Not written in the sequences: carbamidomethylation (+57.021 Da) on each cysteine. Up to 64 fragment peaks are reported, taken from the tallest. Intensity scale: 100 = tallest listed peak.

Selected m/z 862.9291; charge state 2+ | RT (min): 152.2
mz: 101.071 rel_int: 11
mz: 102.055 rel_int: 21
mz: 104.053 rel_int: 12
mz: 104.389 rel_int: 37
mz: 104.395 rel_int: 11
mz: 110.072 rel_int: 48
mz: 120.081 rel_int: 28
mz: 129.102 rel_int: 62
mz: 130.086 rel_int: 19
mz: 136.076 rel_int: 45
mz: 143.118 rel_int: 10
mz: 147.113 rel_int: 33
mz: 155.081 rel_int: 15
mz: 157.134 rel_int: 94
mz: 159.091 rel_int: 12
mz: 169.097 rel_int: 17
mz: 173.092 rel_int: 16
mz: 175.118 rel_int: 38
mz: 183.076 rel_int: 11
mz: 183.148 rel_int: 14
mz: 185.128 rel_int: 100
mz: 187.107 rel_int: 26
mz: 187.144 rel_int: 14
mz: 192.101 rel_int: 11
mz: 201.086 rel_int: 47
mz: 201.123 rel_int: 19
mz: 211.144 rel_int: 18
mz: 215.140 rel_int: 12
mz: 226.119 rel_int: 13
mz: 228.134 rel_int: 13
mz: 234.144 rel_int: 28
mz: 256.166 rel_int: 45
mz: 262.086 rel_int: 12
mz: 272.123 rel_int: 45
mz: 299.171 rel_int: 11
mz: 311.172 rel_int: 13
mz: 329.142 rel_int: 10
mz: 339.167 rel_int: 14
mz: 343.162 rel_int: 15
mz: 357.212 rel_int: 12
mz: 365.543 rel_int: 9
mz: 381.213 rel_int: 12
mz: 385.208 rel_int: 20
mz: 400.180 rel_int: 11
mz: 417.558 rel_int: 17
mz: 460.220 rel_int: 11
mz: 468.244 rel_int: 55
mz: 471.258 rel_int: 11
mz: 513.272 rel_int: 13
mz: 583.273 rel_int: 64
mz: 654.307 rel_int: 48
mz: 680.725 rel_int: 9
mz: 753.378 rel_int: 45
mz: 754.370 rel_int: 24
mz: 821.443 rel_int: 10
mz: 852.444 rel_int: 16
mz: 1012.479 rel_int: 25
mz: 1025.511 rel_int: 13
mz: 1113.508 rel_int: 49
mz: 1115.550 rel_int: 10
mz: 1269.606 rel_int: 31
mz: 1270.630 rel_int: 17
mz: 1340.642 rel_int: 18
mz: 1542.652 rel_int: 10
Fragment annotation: 147.113 y1+, 234.144 y2+, 381.213 y3+, 468.244 y4+, 583.273 y5+, 654.307 y6+, 753.378 y7+, 852.444 y8+, 1012.479 y9+, 1269.606 y12+, 1340.642 y13+, 185.128 b2+, 256.166 b3+, 385.208 b4+, 513.272 b6+, 129.102 y1-H2O+, 130.086 y1-NH3+, 157.134 a2+, 357.212 a4+, 173.092 AE-CO internal, 183.076 AE-H2O internal, 201.086 AE internal, 201.123 VT internal, 228.134 AGV internal, 262.086 TC internal, 272.123 AEA internal, 329.142 AEAG internal, 460.220 VTCV internal, 102.055 immonium E, 120.081 immonium F
Candidate: AIAEAGVTCVVAN[Deamidated]SFSK 0.99
PTMs: deamidation on N13; Formula: C74H121N19O26S; Precursor mass error: -0.8 ppm; Cleavages seen: 14 of 16; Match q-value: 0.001

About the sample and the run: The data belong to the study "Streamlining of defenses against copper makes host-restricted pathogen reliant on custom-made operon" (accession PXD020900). The sample under study is from Bordetella bronchiseptica. Conditions of this sample: material: cells; medium: Stainer-Scholte medium. The sample was digested using trypsin. Mass spectrometer: Q Exactive.